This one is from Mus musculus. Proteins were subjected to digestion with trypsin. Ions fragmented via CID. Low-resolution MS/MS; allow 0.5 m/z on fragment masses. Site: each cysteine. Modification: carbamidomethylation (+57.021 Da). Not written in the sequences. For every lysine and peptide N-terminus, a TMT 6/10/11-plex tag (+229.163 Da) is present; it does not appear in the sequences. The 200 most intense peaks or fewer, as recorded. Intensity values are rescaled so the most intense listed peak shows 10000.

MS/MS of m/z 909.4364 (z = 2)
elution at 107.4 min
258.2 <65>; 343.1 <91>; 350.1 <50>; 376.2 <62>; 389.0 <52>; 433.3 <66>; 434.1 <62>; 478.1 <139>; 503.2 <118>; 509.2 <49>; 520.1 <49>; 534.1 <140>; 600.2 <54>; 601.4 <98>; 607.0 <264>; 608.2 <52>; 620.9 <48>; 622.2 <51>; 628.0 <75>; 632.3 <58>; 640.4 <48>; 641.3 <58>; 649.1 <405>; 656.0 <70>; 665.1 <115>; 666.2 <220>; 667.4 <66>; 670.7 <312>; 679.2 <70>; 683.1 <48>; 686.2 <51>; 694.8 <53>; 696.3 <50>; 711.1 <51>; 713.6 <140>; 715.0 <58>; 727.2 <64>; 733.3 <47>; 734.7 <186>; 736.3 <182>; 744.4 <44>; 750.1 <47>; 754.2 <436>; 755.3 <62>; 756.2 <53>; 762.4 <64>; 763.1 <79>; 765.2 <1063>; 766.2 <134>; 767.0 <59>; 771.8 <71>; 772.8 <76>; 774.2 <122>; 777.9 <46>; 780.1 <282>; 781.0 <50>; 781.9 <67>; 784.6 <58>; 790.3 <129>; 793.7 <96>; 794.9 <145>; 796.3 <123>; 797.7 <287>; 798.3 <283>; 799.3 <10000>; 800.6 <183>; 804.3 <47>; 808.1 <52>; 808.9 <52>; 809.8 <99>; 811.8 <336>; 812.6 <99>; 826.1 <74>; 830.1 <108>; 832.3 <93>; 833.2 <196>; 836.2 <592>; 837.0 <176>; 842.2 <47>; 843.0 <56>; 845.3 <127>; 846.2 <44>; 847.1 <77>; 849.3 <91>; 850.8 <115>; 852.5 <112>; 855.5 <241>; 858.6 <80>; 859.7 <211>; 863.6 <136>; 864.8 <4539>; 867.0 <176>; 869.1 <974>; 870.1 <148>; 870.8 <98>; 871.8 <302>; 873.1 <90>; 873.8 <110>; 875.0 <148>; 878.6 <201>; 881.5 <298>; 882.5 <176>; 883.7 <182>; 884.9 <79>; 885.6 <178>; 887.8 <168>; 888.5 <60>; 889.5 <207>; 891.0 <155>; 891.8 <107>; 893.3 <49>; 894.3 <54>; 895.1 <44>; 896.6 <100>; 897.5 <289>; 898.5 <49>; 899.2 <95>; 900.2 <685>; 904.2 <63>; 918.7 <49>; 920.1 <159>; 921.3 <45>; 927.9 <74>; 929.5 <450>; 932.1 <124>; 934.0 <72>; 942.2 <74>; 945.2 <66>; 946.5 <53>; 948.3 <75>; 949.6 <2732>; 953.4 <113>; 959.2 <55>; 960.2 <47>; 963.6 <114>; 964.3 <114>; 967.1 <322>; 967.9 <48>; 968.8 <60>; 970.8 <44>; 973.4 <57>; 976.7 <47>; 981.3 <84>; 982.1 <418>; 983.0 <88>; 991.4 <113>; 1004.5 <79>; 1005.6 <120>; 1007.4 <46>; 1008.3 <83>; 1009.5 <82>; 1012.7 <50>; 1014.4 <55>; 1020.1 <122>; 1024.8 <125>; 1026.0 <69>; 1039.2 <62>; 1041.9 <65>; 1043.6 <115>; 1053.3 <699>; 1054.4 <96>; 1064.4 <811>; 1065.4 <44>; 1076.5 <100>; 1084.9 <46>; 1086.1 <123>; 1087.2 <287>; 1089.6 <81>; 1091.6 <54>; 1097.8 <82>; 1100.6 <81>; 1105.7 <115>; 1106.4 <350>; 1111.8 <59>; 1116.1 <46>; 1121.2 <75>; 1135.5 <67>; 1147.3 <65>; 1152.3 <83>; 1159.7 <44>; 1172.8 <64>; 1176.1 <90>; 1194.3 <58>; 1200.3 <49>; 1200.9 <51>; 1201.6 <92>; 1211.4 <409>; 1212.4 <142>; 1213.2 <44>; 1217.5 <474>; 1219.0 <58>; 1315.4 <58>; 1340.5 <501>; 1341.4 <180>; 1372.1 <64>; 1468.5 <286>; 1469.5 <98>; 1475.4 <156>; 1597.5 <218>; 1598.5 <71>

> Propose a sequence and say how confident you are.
{"LCYVALDFEQEMA": "confident, 99%"}

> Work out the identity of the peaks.
607.0 y5, 608.2 y5 isotope, 666.2 b3, 667.4 b3 isotope, 754.2 y6, 755.3 y6 isotope, 765.2 b4, 766.2 b4 isotope, 836.2 b5, 837.0 b5 isotope, 869.1 y7, 870.1 y7 isotope, 900.2 precursor-H2O++, 949.6 b6, 1053.3 y9, 1054.4 y9 isotope, 1064.4 b7, 1065.4 b7 isotope, 1211.4 b8, 1212.4 b8 isotope, 1340.5 b9, 1341.4 b9 isotope, 1468.5 b10, 1469.5 b10 isotope, 1597.5 b11, 1598.5 b11 isotope

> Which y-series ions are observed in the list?
y5, y6, y7 and y9.

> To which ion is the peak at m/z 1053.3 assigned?
m/z 1053.3 is y9: the last 9 residues (ALDFEQEMA), charge 1+.